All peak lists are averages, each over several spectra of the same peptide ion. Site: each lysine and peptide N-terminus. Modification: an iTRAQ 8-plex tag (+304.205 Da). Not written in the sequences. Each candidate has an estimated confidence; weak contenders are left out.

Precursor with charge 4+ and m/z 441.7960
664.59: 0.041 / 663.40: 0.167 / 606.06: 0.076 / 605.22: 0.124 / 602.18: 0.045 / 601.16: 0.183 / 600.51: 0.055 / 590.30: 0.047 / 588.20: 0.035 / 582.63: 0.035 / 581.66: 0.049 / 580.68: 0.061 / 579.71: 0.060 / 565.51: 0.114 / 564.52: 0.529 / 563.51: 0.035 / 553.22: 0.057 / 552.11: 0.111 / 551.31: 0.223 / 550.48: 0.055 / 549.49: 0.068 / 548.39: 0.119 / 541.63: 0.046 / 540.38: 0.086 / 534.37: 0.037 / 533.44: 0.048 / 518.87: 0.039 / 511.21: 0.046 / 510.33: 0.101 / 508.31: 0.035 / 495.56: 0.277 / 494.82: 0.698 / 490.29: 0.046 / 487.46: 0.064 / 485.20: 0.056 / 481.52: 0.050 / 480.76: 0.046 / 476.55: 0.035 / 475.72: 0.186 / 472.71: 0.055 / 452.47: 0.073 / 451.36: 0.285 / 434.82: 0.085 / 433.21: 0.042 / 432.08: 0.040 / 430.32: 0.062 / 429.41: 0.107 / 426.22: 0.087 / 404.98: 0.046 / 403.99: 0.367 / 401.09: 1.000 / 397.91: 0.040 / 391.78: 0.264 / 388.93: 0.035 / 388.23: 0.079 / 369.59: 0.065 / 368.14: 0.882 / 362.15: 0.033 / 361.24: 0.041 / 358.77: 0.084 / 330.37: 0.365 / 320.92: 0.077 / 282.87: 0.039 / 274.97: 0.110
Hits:
#1 KGGHIVIK	firm
Bonds covered: 5 of 7
Labelled peaks:
401.09	b6+++
368.14	b5+++
494.82	b4++
564.52	y2+
330.37	b4+++
451.36	y1+
551.31	b5++
601.16	b6++
663.40	y3+
565.51	y2+ M+1
426.22	b3++
452.47	y1+ M+1
664.59	y3+ M+1

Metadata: This one is from Arabidopsis thaliana. The fragmentation method was CID. Expect fragment mass errors of up to 0.5 m/z.